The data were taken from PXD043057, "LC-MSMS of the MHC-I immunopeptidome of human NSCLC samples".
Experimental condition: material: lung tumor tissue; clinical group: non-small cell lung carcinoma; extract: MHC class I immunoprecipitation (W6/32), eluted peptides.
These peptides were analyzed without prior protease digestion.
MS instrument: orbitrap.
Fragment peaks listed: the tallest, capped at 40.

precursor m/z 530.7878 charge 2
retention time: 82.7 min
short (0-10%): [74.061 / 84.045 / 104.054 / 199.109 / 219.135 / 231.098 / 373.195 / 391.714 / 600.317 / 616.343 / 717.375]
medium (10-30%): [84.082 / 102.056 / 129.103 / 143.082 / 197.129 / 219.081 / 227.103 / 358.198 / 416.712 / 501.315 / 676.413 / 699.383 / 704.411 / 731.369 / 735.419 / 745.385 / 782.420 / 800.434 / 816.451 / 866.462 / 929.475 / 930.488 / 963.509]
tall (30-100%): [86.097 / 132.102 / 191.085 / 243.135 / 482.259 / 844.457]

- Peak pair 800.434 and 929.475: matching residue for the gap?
  The residue matching the gap of 129.041 is glutamate (E), residue mass 129.043.

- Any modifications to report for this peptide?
  No modification to report.

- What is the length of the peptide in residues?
  9 residues in total.

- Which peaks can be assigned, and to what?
  132.102 → y1
600.317 → b5
699.383 → b6
800.434 → b7
929.475 → b8
243.135 → y2-H2O
782.420 → b7-H2O
391.714 → b7-H2O++
74.061 → immonium T
84.045 → immonium E-H2O
84.082 → immonium K-NH3
86.097 → immonium L/I
102.056 → immonium E

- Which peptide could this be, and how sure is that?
  KLWGDVTEI (prob. 0.98)

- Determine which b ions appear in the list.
  b5, b6, b7 and b8.

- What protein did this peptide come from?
  SH3 and multiple ankyrin repeat domains protein 2 (SHANK2, Q9UPX8), residues 1603 to 1611.